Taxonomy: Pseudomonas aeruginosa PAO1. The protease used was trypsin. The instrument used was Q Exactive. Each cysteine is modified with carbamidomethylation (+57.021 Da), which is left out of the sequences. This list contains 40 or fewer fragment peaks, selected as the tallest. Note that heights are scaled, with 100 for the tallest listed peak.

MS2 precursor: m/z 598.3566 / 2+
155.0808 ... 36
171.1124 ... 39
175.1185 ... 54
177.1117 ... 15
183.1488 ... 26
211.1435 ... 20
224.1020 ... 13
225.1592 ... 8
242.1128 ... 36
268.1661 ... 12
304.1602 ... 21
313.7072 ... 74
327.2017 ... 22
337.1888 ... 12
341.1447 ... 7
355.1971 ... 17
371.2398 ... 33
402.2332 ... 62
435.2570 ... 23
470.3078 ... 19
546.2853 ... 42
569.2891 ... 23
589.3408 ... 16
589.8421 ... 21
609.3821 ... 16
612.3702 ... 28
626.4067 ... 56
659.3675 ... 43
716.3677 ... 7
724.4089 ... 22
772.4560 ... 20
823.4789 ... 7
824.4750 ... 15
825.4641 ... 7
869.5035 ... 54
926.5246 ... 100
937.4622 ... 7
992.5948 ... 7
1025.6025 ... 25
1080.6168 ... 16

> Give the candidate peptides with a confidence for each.
GLVGPLIIEER
Confidence: 99%

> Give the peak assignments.
y1 +R 175.12 | y2 +E 304.16 | y4 +IE 546.29 | y5 +I 659.37 | y6 +L 772.46 | y7 +P 869.50 | y7^2+ 435.26 | y8 +G 926.52 | y9 +V 1025.60 | b2 +GL 171.11 | b4 +VG 327.20 | parent-18^2+ 589.34 | parent-17^2+ 589.84 | int GP 155.08 | int PL-28 183.15 | int PL 211.14 | int GPL 268.17

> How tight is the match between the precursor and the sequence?
From the calculated m/z, 598.3559, an error of +1.2 ppm follows.

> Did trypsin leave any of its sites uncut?
No missed cleavages.

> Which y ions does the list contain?
y1, y2, y4, y5, y6, y7, y8 and y9.

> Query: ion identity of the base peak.
The identity of the m/z 926.5246 peak is y8: the last 8 residues (GPLIIEER), charge 1+.